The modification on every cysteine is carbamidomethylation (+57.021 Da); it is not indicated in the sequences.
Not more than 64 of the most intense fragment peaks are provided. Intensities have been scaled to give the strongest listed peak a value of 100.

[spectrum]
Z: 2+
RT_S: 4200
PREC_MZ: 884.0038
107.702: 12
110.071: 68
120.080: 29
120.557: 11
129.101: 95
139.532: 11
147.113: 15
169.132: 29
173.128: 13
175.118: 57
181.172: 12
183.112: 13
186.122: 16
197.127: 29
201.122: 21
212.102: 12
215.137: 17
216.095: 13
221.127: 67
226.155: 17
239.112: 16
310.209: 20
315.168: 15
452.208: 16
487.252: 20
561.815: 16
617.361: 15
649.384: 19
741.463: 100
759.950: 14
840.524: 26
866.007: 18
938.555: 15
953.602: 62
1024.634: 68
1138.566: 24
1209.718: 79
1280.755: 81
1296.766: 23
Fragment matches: [(175.12, "y1+ +R"), (741.46, "y7+"), (840.52, "y8+ +V"), (953.60, "y9+ +L"), (1024.63, "y10+ +A"), (1209.72, "y12+ +GQ"), (1280.76, "y13+ +A"), (487.25, "b5+"), (169.13, "internal VP-CO"), (197.13, "internal VP"), (216.10, "internal TN"), (310.21, "internal LVP")]
Best candidate: TATNVAGQALVPVIVSAR, 90%
Formula: C77H135N23O24; Mass error: -6.8 ppm; Cleavages seen: 7 of 17; Organism: Streptomyces coelicolor; Observed mass: 1765.993 Da; Order not shown by the fragments: T1-V5, G7-Q8, P12-A17

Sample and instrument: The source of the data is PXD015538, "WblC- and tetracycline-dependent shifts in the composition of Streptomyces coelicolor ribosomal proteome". Species of origin: Streptomyces coelicolor A3(2). Sample conditions: strain: A3(2); material: 70S ribosome fraction; genotype: wblC deletion mutant; treatment: tetracycline; dose: 0.25 µg/ml; time: 2 h. The proteins underwent trypsin digestion. Note that the data were acquired on Q Exactive with HCD fragmentation.